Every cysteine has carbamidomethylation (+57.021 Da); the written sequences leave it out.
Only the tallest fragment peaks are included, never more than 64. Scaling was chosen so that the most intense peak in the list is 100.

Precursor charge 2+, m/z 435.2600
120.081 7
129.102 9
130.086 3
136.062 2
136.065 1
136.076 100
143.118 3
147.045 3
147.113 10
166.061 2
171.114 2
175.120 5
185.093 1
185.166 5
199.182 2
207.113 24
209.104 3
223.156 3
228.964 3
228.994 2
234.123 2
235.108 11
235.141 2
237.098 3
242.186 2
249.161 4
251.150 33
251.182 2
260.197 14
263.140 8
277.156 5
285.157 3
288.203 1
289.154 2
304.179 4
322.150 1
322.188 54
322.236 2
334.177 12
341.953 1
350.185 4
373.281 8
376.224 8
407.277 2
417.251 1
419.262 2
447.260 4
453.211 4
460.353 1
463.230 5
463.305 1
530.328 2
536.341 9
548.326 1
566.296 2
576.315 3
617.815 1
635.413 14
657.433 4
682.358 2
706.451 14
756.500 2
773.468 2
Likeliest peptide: FSVIYIK
Reliability: 95%
Close rivals: n/a
Calculated mass: 868.5058 Da
Error: -0.5 ppm
Matched intensity: 52%
Backbone bonds with an ion: 5 of 6
Measured neutral mass: 868.505 Da
Order taken from the database: F1-S2
Fragment ions:
Y immonium 136.08
a2 207.11
y5 635.41
y2 260.20
b3 334.18
b2 235.11
y1 147.11
y4 536.34
y1-H2O 129.10
int VIY 376.22
F immonium 120.08
int IY 277.16
b4 447.26
int IY-CO 249.16
y1-NH3 130.09
y2-H2O 242.19

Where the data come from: Sample conditions: organism: Metallosphaera javensis; material: whole cells; treatment: none (host monoculture). Proteolytic enzyme: trypsin. Spectra were acquired by HCD fragmentation; the instrument was Orbitrap Exploris 480.